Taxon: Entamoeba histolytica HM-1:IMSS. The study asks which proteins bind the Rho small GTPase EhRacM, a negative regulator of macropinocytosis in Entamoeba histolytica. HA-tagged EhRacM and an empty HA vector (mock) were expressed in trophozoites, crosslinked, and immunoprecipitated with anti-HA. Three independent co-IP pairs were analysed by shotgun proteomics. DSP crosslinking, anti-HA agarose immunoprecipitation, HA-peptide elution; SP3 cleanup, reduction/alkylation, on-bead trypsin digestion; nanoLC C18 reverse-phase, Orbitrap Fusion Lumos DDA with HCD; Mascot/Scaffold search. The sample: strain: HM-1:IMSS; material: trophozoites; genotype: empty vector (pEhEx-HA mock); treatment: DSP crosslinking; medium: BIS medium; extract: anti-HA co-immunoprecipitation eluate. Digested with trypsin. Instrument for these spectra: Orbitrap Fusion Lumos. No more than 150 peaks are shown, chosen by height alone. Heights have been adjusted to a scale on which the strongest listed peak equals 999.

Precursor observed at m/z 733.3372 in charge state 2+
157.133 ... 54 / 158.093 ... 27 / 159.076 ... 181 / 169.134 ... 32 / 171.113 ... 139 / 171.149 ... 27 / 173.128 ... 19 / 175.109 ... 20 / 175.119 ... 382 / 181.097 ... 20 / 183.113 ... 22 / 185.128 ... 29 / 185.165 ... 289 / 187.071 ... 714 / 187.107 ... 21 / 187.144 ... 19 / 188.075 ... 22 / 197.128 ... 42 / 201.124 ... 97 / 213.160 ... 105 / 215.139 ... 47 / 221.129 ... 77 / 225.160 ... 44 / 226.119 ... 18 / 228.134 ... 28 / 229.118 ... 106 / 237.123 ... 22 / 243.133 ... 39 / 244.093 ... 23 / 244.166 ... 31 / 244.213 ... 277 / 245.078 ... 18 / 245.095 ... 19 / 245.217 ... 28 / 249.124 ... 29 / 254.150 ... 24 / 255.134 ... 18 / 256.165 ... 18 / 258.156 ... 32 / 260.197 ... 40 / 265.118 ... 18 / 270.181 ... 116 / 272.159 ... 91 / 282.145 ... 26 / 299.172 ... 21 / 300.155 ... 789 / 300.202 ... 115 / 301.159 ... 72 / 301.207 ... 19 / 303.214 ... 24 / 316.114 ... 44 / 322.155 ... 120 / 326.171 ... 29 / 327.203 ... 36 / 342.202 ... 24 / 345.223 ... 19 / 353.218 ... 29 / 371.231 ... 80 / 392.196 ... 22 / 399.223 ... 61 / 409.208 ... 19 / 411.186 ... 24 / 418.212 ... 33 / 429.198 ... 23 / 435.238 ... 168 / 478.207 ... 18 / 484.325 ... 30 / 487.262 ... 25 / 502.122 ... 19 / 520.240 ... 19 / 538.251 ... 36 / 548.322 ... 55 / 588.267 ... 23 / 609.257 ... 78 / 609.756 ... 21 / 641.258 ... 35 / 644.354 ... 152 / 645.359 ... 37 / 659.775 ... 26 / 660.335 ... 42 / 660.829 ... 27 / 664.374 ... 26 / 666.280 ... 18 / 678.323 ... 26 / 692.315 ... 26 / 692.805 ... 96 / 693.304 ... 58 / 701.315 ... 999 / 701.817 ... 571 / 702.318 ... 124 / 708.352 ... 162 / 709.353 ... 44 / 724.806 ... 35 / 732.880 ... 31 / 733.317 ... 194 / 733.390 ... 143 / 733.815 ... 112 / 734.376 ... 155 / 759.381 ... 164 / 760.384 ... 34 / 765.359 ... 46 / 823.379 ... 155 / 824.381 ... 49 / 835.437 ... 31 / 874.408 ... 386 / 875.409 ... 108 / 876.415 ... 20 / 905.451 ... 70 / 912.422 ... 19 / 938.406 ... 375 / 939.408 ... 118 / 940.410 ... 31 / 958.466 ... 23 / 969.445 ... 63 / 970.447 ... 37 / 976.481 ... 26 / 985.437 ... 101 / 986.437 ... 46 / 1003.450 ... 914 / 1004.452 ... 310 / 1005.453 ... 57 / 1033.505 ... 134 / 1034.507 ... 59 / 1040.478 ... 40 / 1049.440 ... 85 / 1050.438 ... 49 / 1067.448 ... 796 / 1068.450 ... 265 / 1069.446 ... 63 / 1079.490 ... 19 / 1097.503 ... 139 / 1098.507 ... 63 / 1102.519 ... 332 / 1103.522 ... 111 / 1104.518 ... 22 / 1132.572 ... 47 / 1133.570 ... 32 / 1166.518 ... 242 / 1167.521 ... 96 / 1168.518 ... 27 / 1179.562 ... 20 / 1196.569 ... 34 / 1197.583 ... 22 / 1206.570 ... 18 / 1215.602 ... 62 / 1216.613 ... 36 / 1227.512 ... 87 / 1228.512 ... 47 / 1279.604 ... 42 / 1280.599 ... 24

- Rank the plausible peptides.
  GELVEDDC[+57.0215]ILM[+15.9949]R
Chance of being right: 0.99

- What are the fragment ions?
  175.12: y1
322.16: y2
435.24: y3
548.32: y4
708.35: y5
823.38: y6
938.41: y7
1067.45: y8
1166.52: y9
1279.60: y10
187.07: b2
300.16: b3
399.22: b4
158.09: y1-NH3
258.16: y2-CH4SO
418.21: y3-NH3
484.33: y4-CH4SO
644.35: y5-CH4SO
759.38: y6-CH4SO
874.41: y7-CH4SO
1003.45: y8-CH4SO
1049.44: y8-H2O
1102.52: y9-CH4SO
1215.60: y10-CH4SO
282.15: b3-H2O
159.08: a2
272.16: a3
371.23: a4
342.20: int. ELV
188.08: b2 isotope
301.16: b3 isotope
645.36: y5-CH4SO isotope
709.35: y5 isotope
760.38: y6-CH4SO isotope
824.38: y6 isotope
875.41: y7-CH4SO isotope
876.42: y7-CH4SO 2nd isotope
939.41: y7 isotope
940.41: y7 2nd isotope
1004.45: y8-CH4SO isotope
1005.45: y8-CH4SO 2nd isotope
1050.44: y8-H2O isotope
1068.45: y8 isotope
1069.45: y8 2nd isotope
1103.52: y9-CH4SO isotope
1104.52: y9-CH4SO 2nd isotope
1167.52: y9 isotope
1168.52: y9 2nd isotope
1216.61: y10-CH4SO isotope
1280.60: y10 isotope
Probable co-eluting peptide: VAVVGAGFSAM[+15.9949]DAVR (2+, m/z 733.38): b2 171.11, b3 270.18, y3 345.22, y6 678.32, y7 765.36, y8 912.42, y9 969.45, y10 1040.48, y11 1097.50, y12 1196.57